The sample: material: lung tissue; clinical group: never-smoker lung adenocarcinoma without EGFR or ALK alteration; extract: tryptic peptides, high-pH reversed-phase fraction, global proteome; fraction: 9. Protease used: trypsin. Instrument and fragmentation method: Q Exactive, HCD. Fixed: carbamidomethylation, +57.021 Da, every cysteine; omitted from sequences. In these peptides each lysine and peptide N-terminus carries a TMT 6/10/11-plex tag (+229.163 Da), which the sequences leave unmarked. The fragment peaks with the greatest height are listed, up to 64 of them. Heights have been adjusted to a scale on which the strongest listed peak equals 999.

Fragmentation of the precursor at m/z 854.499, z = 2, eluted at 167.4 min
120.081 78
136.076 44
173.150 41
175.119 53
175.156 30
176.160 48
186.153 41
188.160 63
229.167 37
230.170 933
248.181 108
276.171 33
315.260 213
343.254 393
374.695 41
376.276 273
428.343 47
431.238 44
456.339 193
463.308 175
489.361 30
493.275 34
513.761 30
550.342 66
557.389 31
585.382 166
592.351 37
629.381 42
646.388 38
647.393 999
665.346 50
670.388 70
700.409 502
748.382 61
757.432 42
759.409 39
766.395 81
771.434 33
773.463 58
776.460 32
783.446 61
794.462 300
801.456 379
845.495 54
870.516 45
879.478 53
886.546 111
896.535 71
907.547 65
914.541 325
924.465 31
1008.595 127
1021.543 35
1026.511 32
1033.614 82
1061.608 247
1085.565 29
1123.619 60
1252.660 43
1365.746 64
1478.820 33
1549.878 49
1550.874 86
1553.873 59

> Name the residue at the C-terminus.
K (lysine).

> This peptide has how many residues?
Residue count: 11.

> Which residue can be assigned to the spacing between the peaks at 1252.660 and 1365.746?
The spacing of 113.086 matches leucine or isoleucine (L/I), whose residue mass is 113.084.

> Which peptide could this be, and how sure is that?
LLEDTLFPSSK
Assignment confidence: confident, 99%

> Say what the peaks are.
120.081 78 F immonium
136.076 44 n/a
173.150 41 n/a
175.119 53 n/a
175.156 30 n/a
176.160 48 n/a
186.153 41 n/a
188.160 63 n/a
229.167 37 n/a
230.170 933 tag ion
248.181 108 n/a
276.171 33 n/a
315.260 213 a1
343.254 393 b1
374.695 41 n/a
376.276 273 y1
428.343 47 a2
431.238 44 n/a
456.339 193 b2
463.308 175 y2
489.361 30 n/a
493.275 34 n/a
513.761 30 n/a
550.342 66 y3
557.389 31 a3
585.382 166 b3
592.351 37 n/a
629.381 42 y4-H2O
646.388 38 n/a
647.393 999 y4
665.346 50 n/a
670.388 70 n/a
700.409 502 b4
748.382 61 n/a
757.432 42 n/a
759.409 39 n/a
766.395 81 n/a
771.434 33 n/a
773.463 58 a5
776.460 32 n/a
783.446 61 b5-H2O
794.462 300 y5
801.456 379 b5
845.495 54 prec-H2O 2+
870.516 45 n/a
879.478 53 n/a
886.546 111 a6
896.535 71 b6-H2O
907.547 65 y6
914.541 325 b6
924.465 31 n/a
1008.595 127 y7
1021.543 35 n/a
1026.511 32 n/a
1033.614 82 a7
1061.608 247 b7
1085.565 29 n/a
1123.619 60 y8
1252.660 43 y9
1365.746 64 y10
1478.820 33 n/a
1549.878 49 n/a
1550.874 86 n/a
1553.873 59 n/a

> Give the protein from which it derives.
Chromosome alignment-maintaining phosphoprotein 1 (CHAMP1, Q96JM3), residues 607 to 617.